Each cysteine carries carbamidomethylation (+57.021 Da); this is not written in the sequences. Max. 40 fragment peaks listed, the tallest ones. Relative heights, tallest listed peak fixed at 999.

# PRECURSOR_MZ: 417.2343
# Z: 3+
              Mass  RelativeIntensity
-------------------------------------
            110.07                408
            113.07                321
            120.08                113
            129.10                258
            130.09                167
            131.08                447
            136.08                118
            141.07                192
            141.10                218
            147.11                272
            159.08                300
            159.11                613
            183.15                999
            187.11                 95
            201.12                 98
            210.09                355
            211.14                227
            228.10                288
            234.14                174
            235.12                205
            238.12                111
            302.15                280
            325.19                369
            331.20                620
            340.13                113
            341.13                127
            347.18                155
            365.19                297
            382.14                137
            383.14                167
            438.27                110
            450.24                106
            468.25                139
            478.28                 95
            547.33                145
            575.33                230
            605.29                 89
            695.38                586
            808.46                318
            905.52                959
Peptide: GTSVPINIHPSK
Estimated probability: 99%
PTMs: none; Calculated mass: 1248.6826 Da; Precursor error: -1.3 ppm; Share of listed intensity explained: 76%; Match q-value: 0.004; Source protein: L33 (DASC09_051100, A0AAV5QT57); Residues: 92-103; Order not fixed by the main ion series: G1-T2, S3-V4, N7-I8
Ion assignments: 110.07 = imm(H), 129.10 = y1-H2O, 130.09 = y1-NH3, 131.08 = a2, 141.07 = b2-H2O, 147.11 = y1, 159.08 = b2, 159.11 = SV-CO internal, 183.15 = PI-CO internal, 187.11 = SV internal, 211.14 = PI internal, 228.10 = b3-H2O, 234.14 = y2, 235.12 = HP internal, 325.19 = PIN internal, 331.20 = y3, 365.19 = NIH internal, 438.27 = PINI internal, 468.25 = y4, 478.28 = INIH internal, 575.33 = PINIH internal, 695.38 = y6, 808.46 = y7, 905.52 = y8

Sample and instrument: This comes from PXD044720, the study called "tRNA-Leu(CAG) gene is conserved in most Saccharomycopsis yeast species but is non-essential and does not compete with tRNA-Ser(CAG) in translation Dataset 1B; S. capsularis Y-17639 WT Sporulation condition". Sample from Saccharomycopsis capsularis. The study asks whether the conserved tRNA-Leu(CAG) gene in Saccharomycopsis yeasts contributes to translation of CUG codons as leucine, particularly in sporulation genes. This dataset holds proteomic peak lists from wild-type S. capsularis grown under sporulation conditions, used to detect the amino acid at CUG codon sites. Experimental condition: strain: Y-17639; genotype: wild type; material: cells; medium: YM agar; time: 24 days; condition: sporulation. Enzymatic digestion was performed using trypsin. MS used: Q Exactive. Charge deconvolution was applied to those fragments whose charge was readable.